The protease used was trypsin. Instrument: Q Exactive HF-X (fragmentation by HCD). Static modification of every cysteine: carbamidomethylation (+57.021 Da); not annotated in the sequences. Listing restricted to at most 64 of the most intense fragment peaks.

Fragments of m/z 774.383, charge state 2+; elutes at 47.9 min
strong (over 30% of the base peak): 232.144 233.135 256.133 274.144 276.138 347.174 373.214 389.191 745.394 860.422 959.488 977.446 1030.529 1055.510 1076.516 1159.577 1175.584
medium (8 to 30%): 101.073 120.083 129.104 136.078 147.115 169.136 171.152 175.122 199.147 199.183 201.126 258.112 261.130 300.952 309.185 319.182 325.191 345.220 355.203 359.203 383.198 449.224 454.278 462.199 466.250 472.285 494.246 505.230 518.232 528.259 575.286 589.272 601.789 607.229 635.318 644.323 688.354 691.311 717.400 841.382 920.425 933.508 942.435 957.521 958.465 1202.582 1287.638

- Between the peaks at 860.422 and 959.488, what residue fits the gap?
  Between the peaks lies a gap of 99.066, matching valine (V), for which the residue mass is 99.068.

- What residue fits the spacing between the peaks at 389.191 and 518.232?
  A residue mass of 129.043, that of glutamate (E), matches the observed gap of 129.041.

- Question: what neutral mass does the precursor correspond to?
  1546.751 Da, i.e. (m/z − 1.00728) × 2.

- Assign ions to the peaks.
  175.122 [y1] | 232.144 [y2] | 347.174 [y3] | 462.199 [y4] | 575.286 [y5] | 745.394 [y7] | 860.422 [y8] | 959.488 [y9] | 1030.529 [y10] | 1159.577 [y11] | 1287.638 [y12] | 644.323 [y12(2+)] | 261.130 [b2] | 389.191 [b3] | 518.232 [b4] | 589.272 [b5] | 635.318 [y12-18(2+)] | 325.191 [b3-64] | 233.135 [a2] | 101.073 [Imm-Q]

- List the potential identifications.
  1. M(ox)LQEAVDGLIDN(deam)GR (confidence 0.99)

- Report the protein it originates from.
  DNA-directed RNA polymerase subunit beta' (rpoC, P77839, Brochothrix thermosphacta), residues 287 to 300.

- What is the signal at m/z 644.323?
  m/z 644.323 is due to y12(2+), that is, the last 12 residues (QEAVDGLIDNGR), charge 2+.

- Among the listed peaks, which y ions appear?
  y1, y2, y3, y4, y5, y7, y8, y9, y10, y11 and y12.